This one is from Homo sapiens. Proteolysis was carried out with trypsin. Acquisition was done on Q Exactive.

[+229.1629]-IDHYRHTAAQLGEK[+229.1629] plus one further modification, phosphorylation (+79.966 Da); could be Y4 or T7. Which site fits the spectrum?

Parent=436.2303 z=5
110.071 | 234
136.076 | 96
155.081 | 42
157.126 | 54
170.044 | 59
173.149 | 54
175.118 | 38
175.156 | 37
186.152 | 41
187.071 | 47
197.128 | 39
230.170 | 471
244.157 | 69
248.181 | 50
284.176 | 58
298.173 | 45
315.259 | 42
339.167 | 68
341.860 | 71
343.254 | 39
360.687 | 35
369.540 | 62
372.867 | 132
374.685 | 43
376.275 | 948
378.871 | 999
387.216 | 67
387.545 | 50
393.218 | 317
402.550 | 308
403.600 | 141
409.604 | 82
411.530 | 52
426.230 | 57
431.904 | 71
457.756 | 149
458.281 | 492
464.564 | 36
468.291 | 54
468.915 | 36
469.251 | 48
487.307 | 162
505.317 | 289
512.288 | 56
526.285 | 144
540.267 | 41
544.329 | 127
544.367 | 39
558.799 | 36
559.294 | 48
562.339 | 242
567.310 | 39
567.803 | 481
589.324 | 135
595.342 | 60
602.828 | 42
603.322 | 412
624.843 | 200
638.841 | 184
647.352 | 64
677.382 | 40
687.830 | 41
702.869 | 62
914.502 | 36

b5^2 at 457.756, b6^2 at 526.285 and b5 at 914.502 can be explained by T7 but not by Y4. The modification is on T7: [+229.1629]-IDHYRHT[+79.9663]AAQLGEK[+229.1629].

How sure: 0.99
Annotated peaks: [(110.071, "Imm-H"), (136.076, "Imm-Y"), (187.071, "internal GE"), (230.170, "intact tag"), (244.157, "y2-H2O^2"), (298.173, "b3^2"), (315.259, "a1"), (343.254, "b1"), (376.275, "y1"), (411.530, "b7^3"), (457.756, "b5^2"), (458.281, "b2"), (487.307, "y2-H2O"), (505.317, "y2"), (526.285, "b6^2"), (544.329, "y3-H2O"), (562.339, "y3"), (567.803, "b7-H3PO4^2"), (595.342, "b3"), (603.322, "b8-H3PO4^2"), (638.841, "b9-H3PO4^2"), (687.830, "b9^2"), (702.869, "b10-H3PO4^2"), (914.502, "b5")]